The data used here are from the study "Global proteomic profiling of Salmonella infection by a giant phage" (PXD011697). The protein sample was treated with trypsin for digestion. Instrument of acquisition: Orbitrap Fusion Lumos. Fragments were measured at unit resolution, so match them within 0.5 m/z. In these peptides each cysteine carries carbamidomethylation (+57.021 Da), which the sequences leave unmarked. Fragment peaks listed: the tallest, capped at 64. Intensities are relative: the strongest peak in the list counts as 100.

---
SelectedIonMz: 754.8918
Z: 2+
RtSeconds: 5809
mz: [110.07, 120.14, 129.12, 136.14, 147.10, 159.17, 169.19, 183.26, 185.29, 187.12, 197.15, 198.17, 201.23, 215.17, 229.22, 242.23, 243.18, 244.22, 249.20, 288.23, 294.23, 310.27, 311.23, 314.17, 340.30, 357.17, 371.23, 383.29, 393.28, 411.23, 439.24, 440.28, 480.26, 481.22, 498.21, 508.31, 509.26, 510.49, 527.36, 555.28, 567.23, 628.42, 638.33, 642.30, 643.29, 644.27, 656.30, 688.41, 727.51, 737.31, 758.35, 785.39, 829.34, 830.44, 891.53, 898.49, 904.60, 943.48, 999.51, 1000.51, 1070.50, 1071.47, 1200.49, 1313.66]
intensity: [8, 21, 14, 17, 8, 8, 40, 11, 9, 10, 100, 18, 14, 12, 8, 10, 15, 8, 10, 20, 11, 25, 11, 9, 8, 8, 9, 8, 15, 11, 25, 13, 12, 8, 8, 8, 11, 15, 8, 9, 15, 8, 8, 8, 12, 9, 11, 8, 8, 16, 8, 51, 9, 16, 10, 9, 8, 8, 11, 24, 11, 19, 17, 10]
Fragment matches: y1 at 147.10, y2 at 294.23, y3 at 480.26, y4 at 643.29, y5 at 758.35, y6 at 829.34, y8 at 999.51, y9 at 1070.50, b2 at 197.15, b3 at 310.27, b4 at 439.24, b6 at 567.23, y1-H2O at 129.12, a2 at 169.19, a4 at 411.23, imm F at 120.14, imm Y at 136.14, imm W at 159.17
Interpretation: (+26)-VAIEAGIADYWFK
Estimated probability: 0.90
Monoisotopic mass: 1507.7711 Da
Explained intensity: 40%
Cleavages seen: 11 of 12
Measured neutral mass: 1507.769 Da